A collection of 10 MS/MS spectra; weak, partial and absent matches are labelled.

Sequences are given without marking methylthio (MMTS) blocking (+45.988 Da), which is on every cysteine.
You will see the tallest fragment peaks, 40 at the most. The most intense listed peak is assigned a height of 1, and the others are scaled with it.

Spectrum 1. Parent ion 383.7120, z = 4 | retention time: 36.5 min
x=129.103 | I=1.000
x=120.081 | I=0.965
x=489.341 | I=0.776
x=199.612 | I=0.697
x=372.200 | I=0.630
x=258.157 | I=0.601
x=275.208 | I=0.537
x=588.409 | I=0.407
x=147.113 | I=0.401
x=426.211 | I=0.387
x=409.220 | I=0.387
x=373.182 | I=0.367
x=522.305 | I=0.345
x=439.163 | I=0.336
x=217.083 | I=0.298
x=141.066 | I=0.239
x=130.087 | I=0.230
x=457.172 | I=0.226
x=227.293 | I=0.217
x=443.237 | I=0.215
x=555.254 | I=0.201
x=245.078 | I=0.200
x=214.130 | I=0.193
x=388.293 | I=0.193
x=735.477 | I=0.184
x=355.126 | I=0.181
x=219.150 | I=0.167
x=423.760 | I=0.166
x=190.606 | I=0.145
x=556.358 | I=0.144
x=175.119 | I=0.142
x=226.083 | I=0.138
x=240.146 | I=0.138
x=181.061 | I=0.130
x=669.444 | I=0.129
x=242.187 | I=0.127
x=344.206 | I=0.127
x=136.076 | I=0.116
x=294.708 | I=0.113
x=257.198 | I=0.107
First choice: RTNAENE[-18.0106]FVTIKK
Match confidence: good
Other contenders: RTNAE[-18.0106]NEFVTIKK (speculative)
PTMs: dehydration on E7; Precursor error: +2.3 ppm; Matched intensity: 64%; Species: Homo sapiens
Explained peaks, taking the likeliest candidate:
120.081  Imm-F
129.103  y1-H2O
130.087  y1-NH3
147.113  y1
226.083  internal NE[-18.0106]
240.146  b2-H2O
242.187  internal IK
257.198  y2-H2O
258.157  b2
275.208  y2
294.708  y5++
344.206  a3
355.126  internal ENE[-18.0106]
372.200  b3
388.293  y3
423.760  y7++
426.211  b4-NH3
443.237  b4
489.341  y4
555.254  b5-NH3
588.409  y5
735.477  y6

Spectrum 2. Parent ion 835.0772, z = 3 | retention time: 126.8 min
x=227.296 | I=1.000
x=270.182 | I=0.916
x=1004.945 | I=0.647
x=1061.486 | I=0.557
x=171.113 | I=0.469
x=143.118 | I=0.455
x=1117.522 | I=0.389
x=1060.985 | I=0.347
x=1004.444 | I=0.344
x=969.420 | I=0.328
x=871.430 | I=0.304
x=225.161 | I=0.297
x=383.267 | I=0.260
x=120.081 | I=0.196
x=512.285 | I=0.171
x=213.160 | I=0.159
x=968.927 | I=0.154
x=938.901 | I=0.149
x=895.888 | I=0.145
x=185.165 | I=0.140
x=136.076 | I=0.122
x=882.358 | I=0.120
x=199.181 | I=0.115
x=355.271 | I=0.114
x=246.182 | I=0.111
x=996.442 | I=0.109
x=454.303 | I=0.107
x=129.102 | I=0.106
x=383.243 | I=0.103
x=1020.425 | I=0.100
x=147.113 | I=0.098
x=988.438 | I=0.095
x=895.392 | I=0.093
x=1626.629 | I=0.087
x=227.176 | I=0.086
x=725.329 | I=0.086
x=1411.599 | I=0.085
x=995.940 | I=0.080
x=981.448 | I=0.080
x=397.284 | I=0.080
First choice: unknown

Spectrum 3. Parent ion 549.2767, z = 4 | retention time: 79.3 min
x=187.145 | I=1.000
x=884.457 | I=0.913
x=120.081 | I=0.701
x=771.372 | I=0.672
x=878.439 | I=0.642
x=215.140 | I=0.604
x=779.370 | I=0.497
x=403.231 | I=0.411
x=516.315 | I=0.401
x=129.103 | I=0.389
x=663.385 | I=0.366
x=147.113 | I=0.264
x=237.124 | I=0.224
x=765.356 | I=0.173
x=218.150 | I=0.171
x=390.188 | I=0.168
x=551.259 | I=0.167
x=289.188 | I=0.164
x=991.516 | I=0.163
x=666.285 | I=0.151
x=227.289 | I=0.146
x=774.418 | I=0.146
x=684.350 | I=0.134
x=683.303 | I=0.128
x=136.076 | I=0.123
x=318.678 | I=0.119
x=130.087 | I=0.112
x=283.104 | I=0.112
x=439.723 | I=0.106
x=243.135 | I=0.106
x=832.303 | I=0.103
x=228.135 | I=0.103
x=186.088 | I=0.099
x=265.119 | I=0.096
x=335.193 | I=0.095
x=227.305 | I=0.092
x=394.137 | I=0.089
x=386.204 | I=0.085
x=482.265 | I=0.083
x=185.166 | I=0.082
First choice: LGEHNIDVLEGN[-17.0265]EQFINAAK
Match confidence: tentative
Other contenders: LGEHNIDVLEGNEQ[-17.0265]FINAAK (speculative)
Explained peaks, taking the likeliest candidate:
120.081  Imm-F
129.103  y1-H2O
130.087  y1-NH3
147.113  y1
186.088  internal NA
215.140  internal LE-CO
218.150  y2
228.135  internal NI
243.135  internal LE
289.188  y3
386.204  y4-NH3
390.188  b7++
403.231  y4
439.723  b8++
516.315  y5
551.259  b5
663.385  y6
774.418  y7-NH3
779.370  b7
878.439  b8
991.516  b9

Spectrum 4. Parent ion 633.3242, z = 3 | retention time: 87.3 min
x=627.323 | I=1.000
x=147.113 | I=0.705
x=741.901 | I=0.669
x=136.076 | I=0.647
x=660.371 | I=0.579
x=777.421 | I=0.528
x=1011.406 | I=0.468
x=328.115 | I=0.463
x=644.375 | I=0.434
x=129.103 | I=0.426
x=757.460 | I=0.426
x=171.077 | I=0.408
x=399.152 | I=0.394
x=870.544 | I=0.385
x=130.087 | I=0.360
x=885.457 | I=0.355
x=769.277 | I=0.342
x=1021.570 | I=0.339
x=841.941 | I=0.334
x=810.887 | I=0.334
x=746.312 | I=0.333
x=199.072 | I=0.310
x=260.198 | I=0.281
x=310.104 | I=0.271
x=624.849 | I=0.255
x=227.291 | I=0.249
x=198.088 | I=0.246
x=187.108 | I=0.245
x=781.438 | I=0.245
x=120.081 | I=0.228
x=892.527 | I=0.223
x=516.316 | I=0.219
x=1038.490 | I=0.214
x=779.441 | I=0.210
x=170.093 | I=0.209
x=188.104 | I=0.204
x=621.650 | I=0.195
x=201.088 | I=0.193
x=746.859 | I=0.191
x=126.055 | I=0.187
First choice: QSEAYANIELLQQQIK with a sodium ion in place of a proton (+21.982 Da) (unlocalised)
Match confidence: good
Explained peaks:
129.103  y1-H2O
130.087  y1-NH3
136.076  Imm-Y
147.113  y1
188.104  a2
198.088  b2-H2O
199.072  b2-NH3
201.088  internal EA
260.198  y2
328.115  b3-NH3
399.152  b4-NH3
516.316  y4
624.849  y10++
627.323  p-H2O+++
644.375  y5
660.371  y11++
741.901  y12++
746.312  b7-H2O
757.460  y6
777.421  y13++
841.941  y14++
870.544  y7
885.457  y15++
1011.406  b9-NH3
1021.570  y8

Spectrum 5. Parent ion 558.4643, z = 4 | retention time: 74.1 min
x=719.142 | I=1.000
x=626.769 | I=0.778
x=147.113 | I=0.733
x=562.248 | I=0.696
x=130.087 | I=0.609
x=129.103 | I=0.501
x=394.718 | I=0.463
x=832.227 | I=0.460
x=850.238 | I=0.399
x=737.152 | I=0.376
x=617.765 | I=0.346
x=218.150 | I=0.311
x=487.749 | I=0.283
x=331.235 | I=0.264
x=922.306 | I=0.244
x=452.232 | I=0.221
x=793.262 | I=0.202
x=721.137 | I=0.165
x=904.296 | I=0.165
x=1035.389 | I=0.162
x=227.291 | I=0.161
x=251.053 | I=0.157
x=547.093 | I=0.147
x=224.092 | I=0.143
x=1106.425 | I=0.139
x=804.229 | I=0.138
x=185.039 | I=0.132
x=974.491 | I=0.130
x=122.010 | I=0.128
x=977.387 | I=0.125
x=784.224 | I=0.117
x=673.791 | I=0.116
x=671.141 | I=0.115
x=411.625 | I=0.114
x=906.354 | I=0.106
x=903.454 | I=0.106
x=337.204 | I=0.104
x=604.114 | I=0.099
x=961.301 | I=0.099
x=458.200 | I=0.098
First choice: unassigned

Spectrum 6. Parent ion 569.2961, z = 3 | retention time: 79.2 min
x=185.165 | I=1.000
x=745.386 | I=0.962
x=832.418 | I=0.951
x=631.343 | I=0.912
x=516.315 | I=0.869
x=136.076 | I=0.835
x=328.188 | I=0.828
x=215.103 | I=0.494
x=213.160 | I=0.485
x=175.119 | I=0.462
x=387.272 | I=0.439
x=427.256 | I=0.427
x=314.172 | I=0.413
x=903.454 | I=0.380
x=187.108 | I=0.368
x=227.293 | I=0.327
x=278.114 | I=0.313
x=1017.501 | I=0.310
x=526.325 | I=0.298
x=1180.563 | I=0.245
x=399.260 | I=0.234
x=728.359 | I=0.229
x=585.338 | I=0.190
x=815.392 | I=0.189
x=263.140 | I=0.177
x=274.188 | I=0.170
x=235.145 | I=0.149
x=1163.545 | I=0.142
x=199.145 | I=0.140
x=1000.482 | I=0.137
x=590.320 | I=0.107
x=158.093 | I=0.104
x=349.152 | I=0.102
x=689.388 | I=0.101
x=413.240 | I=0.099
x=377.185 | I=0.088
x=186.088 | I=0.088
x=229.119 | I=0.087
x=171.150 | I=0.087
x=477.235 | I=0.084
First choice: VLDVVYNASNN[+0.9840]ELVR
Match confidence: firm
PTMs: deamidation on N11; Precursor error: -1.1 ppm; Matched intensity: 94%; Species: Arabidopsis thaliana
Explained peaks:
136.076  Imm-Y
158.093  y1-NH3
171.150  internal VV-CO
175.119  y1
185.165  a2
186.088  internal NA
187.108  internal DV-CO
199.145  internal VV
213.160  b2
215.103  internal DV
229.119  internal LD
235.145  internal VY-CO
263.140  internal VY
274.188  y2
278.114  internal YN
314.172  internal DVV
328.188  b3
349.152  internal YNA
377.185  internal VYN
387.272  y3
399.260  a4
427.256  b4
477.235  internal DVVY
516.315  y4
526.325  b5
631.343  y5
689.388  b6
728.359  y6-NH3
745.386  y6
815.392  y7-NH3
832.418  y7
903.454  y8
1017.501  y9
1163.545  y10-NH3
1180.563  y10

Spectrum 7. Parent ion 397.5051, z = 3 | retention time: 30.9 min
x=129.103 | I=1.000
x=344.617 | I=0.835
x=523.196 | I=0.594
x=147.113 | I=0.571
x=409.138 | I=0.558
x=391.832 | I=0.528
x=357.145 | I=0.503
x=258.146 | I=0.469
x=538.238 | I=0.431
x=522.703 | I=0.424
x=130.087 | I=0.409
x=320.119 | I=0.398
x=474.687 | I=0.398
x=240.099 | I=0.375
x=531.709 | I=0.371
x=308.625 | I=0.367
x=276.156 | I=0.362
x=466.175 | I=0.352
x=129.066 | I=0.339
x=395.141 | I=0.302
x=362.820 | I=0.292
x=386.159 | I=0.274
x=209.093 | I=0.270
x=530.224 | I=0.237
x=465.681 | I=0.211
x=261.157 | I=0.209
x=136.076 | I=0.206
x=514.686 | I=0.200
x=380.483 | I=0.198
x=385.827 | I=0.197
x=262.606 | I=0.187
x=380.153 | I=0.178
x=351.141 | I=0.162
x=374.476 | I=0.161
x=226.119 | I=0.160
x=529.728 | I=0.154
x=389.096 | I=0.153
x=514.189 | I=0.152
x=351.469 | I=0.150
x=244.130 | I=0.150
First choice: NKYEDEINK and a calcium ion in place of two protons (+37.947 Da), position not fixed by the fragments
Match confidence: good
Explained peaks:
129.103  y1-H2O
130.087  y1-NH3
136.076  Imm-Y
147.113  y1
226.119  b2-NH3
244.130  y2-NH3
261.157  y2
344.617  b5++
391.832  p-NH3+++
409.138  b6++
465.681  b7++
466.175  y7-NH3++
474.687  y7++
514.189  b8-NH3++
522.703  b8++
529.728  y8-H2O++
530.224  y8-NH3++

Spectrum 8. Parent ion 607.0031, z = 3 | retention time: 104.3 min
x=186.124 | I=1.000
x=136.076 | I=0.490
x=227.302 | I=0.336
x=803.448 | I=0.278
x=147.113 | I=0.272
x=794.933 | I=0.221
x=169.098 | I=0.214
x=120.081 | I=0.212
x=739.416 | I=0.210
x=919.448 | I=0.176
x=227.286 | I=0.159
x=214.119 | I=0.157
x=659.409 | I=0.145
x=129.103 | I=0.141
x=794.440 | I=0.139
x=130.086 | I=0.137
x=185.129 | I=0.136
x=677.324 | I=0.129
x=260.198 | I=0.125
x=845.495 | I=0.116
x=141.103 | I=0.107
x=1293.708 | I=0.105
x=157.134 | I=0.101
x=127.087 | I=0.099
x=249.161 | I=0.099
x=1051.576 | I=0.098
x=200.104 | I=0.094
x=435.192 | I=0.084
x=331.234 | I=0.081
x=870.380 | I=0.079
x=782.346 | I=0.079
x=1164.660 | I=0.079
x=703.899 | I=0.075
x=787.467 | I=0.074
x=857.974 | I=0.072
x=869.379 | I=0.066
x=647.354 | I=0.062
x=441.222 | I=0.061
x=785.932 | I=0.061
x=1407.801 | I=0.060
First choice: NVQALEIELQSQLALK, carrying a sodium ion in place of a proton (+21.982 Da) at an undetermined site
Match confidence: good
Species: Homo sapiens
Explained peaks:
129.103  y1-H2O
130.086  y1-NH3
147.113  y1
157.134  internal AL-CO
185.129  internal AL
186.124  a2
200.104  internal QA
214.119  b2
260.198  y2
331.234  y3
647.354  y11++
659.409  y6
703.899  y12++
739.416  y13++
787.467  y7
794.440  y14-H2O++
794.933  y14-NH3++
803.448  y14++
919.448  b8
1051.576  y9
1164.660  y10
1293.708  y11

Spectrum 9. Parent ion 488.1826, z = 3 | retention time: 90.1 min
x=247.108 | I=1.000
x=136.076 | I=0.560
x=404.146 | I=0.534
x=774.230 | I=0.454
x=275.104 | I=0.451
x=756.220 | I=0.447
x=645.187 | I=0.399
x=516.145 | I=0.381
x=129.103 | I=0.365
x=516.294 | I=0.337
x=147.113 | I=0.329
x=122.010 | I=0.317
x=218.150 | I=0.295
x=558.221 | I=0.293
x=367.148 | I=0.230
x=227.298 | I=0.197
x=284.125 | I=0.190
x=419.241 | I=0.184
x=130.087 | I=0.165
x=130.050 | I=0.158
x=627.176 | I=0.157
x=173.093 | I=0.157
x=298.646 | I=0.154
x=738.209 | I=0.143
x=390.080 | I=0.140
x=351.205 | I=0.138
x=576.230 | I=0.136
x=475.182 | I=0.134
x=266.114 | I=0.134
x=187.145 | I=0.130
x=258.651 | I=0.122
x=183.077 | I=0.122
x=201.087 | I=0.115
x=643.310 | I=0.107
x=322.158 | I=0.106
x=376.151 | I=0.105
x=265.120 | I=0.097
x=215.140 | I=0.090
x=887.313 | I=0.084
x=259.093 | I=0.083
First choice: [-18.0106]-EYEATLEECCAK
Match confidence: fair
Explained peaks:
129.103  y1-H2O
130.087  y1-NH3
136.076  Imm-Y
147.113  y1
173.093  internal AT
183.077  internal EA-H2O
187.145  internal TL-CO
201.087  internal EA
215.140  internal TL
218.150  y2
247.108  a2
259.093  internal EE
275.104  b2
367.148  y3
376.151  a3
404.146  b3
475.182  b4
516.145  y4
558.221  b5-H2O
576.230  b5
627.176  y5-H2O
645.187  y5
756.220  y6-H2O
774.230  y6
887.313  y7

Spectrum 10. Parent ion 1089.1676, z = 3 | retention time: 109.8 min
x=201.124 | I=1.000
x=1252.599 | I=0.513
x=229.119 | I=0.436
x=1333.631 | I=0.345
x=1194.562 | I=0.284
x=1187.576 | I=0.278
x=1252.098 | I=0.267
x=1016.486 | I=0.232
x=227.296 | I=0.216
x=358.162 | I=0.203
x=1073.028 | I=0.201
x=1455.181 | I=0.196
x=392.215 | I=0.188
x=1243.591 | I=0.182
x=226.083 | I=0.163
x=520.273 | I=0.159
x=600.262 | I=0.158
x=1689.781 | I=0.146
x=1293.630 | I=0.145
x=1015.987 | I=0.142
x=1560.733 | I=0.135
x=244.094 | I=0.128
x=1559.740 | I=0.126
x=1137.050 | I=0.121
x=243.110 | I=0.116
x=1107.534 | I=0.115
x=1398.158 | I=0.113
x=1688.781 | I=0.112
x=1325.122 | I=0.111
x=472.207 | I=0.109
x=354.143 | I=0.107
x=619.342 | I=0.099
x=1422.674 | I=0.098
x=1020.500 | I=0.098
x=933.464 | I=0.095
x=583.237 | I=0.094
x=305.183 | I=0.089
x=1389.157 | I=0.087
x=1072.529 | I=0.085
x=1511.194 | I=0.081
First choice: DIENQYETQ[+0.9840]ITQIEHEVSSSGQEVQSSAK
Match confidence: good
Other contenders: DIENQYETQITQ[+0.9840]IEHEVSSSGQEVQSSAK (speculative)
PTMs: deamidation on Q9; Precursor error: -2.9 ppm; Matched intensity: 91%; Species: Homo sapiens
Explained peaks, taking the likeliest candidate:
201.124  a2
226.083  internal EN-H2O
229.119  b2
243.110  internal NQ
244.094  internal EN
305.183  y3
358.162  b3
392.215  y4
472.207  b4
520.273  y5
583.237  b5-NH3
600.262  b5
619.342  y6
933.464  y9
1015.987  y19++
1016.486  y19++ M+1
1020.500  y10
1072.529  y20++
1073.028  y20++ M+1
1107.534  y11
1137.050  y21++
1187.576  y22++
1194.562  y12
1243.591  y23-NH3++
1252.098  y23++
1252.599  y23++ M+1
1293.630  y13
1325.122  y24-NH3++
1333.631  y24++
1389.157  y25-NH3++
1422.674  y14
1559.740  y15
1560.733  y15 M+1
1688.781  y16
1689.781  y16 M+1

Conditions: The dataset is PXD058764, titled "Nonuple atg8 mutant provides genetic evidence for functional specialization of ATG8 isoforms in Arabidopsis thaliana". Material from Arabidopsis thaliana was analysed. Experimental condition: strain: Col-0; material: seedlings, 7-day-old; extract: streptavidin pull-down of biotinylated proteins, on-bead trypsin digest. Proteolysis was carried out with trypsin. Data were collected with HCD fragmentation on Orbitrap Exploris 480.